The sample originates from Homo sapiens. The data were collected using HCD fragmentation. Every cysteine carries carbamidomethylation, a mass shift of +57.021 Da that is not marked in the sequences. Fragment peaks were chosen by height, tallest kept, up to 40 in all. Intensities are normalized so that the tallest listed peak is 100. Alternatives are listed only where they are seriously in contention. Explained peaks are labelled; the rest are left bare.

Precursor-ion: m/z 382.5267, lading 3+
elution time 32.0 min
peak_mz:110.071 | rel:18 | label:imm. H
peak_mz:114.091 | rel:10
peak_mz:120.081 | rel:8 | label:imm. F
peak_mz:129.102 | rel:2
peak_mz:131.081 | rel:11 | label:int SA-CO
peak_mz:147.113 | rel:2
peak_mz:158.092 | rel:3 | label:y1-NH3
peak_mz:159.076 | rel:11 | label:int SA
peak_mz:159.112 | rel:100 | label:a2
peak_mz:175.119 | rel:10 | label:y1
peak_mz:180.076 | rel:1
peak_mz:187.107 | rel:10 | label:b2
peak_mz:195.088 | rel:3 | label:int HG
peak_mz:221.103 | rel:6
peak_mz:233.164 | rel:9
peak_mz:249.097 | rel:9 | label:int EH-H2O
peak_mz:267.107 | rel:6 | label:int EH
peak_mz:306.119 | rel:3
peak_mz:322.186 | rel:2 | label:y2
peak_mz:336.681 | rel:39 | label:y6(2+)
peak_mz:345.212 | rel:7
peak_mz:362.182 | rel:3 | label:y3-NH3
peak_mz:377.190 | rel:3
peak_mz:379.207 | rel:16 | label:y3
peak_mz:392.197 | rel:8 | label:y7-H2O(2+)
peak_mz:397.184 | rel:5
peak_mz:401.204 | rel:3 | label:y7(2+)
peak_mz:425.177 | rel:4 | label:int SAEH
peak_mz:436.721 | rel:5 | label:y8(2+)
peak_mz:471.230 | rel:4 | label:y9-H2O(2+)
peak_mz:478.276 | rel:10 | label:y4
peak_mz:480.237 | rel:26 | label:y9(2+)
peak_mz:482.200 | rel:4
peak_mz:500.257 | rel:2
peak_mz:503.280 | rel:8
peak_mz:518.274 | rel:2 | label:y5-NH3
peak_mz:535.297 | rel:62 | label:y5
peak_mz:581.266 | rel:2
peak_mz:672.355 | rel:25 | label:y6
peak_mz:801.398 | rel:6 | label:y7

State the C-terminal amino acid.
Residue: arginine (R).

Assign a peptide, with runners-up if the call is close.
1. SVSAEHGVGFR (prob. 0.99)

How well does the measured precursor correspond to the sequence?
Error -3.7 ppm vs. calculated m/z 382.5281.

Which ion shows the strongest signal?
At m/z 159.112: a2, corresponding to the first 2 residues (SV), charge 1+, minus CO.

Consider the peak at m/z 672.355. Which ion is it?
m/z 672.355 is y6: the last 6 residues (HGVGFR), charge 1+.